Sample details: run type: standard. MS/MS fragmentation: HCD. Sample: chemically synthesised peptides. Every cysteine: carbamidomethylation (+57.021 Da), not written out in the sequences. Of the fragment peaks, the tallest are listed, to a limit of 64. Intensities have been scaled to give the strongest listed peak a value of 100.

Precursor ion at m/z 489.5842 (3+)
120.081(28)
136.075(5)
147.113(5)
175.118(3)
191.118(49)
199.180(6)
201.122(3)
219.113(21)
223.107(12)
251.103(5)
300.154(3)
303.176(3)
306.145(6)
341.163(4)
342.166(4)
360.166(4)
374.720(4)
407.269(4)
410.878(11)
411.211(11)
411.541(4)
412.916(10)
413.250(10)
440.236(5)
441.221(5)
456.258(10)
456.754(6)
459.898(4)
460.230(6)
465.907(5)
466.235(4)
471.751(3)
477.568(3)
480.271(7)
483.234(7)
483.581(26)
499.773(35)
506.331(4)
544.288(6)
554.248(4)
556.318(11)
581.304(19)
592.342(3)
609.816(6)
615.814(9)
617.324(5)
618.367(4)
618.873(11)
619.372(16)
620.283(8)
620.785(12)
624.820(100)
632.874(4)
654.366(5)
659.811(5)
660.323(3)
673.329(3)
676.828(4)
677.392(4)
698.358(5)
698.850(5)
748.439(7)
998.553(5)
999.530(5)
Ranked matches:
  AFSYSGSLTLHQR, 0.99
Molecular formula: C65H99N19O20
Calculated mass: 1465.7314 Da
Error: -0.4 ppm
Neutral mass: 1465.731 Da
Residues whose order the peaks leave open: G6-L8, T9-L10
Ions assigned:
175.12,y1 +R
303.18,y2 +Q
440.24,y3 +H
654.37,y5 +TL
456.26,y8^2 +GSL
499.77,y9^2 +S
581.30,y10^2 +Y
624.82,y11^2 +S
698.36,y12^2 +F
465.91,y12^3
219.11,b2 +AF
306.15,b3 +S
615.81,y11-H2O^2
191.12,a2
483.58,p-H2O^3
201.12,SL internal
223.11,SY-CO internal
251.10,SY internal
120.08,F immonium
136.08,Y immonium